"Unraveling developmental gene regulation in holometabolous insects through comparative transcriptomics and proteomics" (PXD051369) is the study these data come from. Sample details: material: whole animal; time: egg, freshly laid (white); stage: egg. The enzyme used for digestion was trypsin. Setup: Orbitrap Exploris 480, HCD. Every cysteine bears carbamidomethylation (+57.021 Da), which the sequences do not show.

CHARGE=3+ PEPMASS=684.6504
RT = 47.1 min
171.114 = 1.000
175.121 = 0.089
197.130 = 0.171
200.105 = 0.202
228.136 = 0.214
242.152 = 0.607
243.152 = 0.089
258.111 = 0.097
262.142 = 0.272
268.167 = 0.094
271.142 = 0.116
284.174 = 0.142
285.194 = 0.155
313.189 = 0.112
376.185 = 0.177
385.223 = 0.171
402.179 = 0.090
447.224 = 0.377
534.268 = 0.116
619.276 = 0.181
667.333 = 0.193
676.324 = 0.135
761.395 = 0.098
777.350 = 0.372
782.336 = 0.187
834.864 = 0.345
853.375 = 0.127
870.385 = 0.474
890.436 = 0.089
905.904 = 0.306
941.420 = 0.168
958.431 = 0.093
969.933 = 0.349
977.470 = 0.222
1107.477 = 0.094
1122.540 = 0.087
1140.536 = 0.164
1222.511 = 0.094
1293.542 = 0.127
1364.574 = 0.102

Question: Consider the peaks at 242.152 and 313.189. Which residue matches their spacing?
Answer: Spacing 71.037 -> alanine (A), residue mass 71.037.

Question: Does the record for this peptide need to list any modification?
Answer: No, there is none to report.

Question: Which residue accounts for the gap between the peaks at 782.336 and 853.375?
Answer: Delta = 71.039; match: alanine (A) (residue mass 71.037).

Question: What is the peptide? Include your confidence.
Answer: LGAAADSDNDRIAYGDANDK
Certainty: very high, 99%

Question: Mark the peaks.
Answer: 262.142 [y2], 376.185 [y3], 447.224 [y4], 619.276 [y6], 782.336 [y7], 853.375 [y8], 676.324 [y12^2+], 777.350 [y14^2+], 834.864 [y15^2+], 870.385 [y16^2+], 905.904 [y17^2+], 941.420 [y18^2+], 969.933 [y19^2+], 171.114 [b2], 242.152 [b3], 313.189 [b4], 285.194 [a4], 200.105 [internal GAA], 258.111 [internal AAD], 271.142 [internal GAAA], 385.223 [internal DRI]

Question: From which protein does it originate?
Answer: Hemolymph protein (Q05432), residues 125 to 144.